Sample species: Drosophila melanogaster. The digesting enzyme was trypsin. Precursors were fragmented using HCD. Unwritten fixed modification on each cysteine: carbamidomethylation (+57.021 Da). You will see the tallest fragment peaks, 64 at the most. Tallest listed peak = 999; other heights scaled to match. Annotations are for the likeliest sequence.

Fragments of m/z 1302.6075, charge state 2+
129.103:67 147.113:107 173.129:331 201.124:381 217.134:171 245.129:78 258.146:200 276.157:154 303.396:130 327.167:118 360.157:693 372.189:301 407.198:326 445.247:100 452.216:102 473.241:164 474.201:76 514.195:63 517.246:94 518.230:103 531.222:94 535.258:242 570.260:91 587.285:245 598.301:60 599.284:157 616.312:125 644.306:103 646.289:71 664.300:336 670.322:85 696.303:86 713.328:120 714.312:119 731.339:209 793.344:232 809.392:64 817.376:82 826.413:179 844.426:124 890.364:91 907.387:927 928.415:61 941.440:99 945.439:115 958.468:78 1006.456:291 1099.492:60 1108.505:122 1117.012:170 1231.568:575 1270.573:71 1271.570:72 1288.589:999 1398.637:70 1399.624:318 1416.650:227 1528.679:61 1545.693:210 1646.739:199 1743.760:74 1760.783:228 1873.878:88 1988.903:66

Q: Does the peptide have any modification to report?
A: No modifications to list.

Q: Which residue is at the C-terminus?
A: Lysine [K].

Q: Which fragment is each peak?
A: 129.10 (y1-H2O), 147.11 (y1), 173.13 (a2), 201.12 (b2), 217.13 (int PF-CO), 245.13 (int PF), 258.15 (b3), 276.16 (y2), 360.16 (int PFD), 372.19 (b4), 407.20 (y3), 452.22 (b5-NH3), 473.24 (int PFDL), 474.20 (int NPFD), 517.25 (y4-H2O), 518.23 (y4-NH3), 535.26 (y4), 587.29 (int PFDLN), 598.30 (b6-H2O), 599.28 (b6-NH3), 616.31 (b6), 646.29 (y5-H2O), 664.30 (y5), 713.33 (b7-H2O), 714.31 (b7-NH3), 731.34 (b7), 793.34 (y6), 826.41 (b8-H2O), 844.43 (b8), 890.36 (y7-NH3), 907.39 (y7), 941.44 (b9-NH3), 958.47 (b9), 1006.46 (y8), 1108.51 (y19-NH3(2+)), 1117.01 (y19(2+)), 1231.57 (y10), 1270.57 (y11-H2O), 1271.57 (y11-NH3), 1288.59 (y11), 1398.64 (y12-H2O), 1399.62 (y12-NH3), 1416.65 (y12), 1528.68 (y13-NH3), 1545.69 (y13), 1646.74 (y14), 1743.76 (y15-NH3), 1760.78 (y15), 1873.88 (y16), 1988.90 (y17)

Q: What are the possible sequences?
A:
1) TVGNPFDLNTEQGPQVNEEQMEK	almost certain

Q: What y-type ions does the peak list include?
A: y1, y2, y3, y4, y5, y6, y7, y8, y10, y11, y12, y13, y14, y15, y16, y17 and y19.

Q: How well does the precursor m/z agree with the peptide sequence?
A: Theory gives m/z 1302.5978; the error is then +7.5 ppm.

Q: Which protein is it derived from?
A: aldehyde dehydrogenase (NAD(+)) (Q4QPQ0), residues 392 to 414; it is shared, with other genes numbering 1.

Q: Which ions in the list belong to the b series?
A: b2, b3, b4, b6, b7, b8 and b9.